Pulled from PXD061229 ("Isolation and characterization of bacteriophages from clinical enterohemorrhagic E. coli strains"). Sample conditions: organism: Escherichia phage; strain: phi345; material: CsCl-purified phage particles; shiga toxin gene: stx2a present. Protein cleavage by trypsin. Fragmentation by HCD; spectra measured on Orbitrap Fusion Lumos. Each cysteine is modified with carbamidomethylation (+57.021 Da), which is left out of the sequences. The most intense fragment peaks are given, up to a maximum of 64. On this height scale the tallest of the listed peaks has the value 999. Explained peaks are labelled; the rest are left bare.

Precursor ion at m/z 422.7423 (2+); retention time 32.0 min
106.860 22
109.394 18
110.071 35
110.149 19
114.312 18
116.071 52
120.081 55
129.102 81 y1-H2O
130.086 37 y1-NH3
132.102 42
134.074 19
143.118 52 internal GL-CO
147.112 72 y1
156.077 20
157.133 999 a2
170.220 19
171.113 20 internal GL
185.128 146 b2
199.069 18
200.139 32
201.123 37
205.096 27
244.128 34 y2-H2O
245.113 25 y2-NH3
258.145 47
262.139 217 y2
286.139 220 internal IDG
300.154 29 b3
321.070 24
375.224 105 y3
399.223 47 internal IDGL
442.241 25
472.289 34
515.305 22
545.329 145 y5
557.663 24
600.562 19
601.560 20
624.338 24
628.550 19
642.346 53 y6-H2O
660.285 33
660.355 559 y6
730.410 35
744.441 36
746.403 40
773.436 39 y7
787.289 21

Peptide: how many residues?
Residue count: 8.

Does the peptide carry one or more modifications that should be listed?
Nope.

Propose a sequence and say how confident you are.
  AIDGLIDK (0.99)